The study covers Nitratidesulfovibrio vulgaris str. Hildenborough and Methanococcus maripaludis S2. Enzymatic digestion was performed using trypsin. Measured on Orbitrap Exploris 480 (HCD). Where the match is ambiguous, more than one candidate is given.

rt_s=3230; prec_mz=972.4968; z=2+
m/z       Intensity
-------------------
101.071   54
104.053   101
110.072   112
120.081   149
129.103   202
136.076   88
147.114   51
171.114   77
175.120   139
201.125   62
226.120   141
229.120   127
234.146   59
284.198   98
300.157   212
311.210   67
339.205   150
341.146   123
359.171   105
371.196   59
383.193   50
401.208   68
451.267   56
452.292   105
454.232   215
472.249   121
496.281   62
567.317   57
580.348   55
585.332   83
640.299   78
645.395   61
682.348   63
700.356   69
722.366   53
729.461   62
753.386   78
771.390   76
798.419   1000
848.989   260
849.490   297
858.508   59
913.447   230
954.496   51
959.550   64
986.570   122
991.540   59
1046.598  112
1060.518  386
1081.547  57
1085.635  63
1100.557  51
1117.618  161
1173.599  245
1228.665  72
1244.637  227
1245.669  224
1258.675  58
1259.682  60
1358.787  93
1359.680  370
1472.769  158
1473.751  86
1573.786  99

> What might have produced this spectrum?
IDAATLDALFDPSYYLR - very strong

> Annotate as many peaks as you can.
mz,ion
120.08,imm F
136.08,imm Y
175.12,y1
201.13,a2
229.12,b2
300.16,b3
371.20,b4
401.21,int ATLD
451.27,y3
454.23,b5-H2O
472.25,b5
567.32,b6-H2O
585.33,b6
682.35,b7-H2O
700.36,b7
753.39,b8-H2O
771.39,b8
798.42,y6
913.45,y7
1060.52,y8
1173.60,y9
1244.64,y10
1359.68,y11
1472.77,y12
1573.79,y13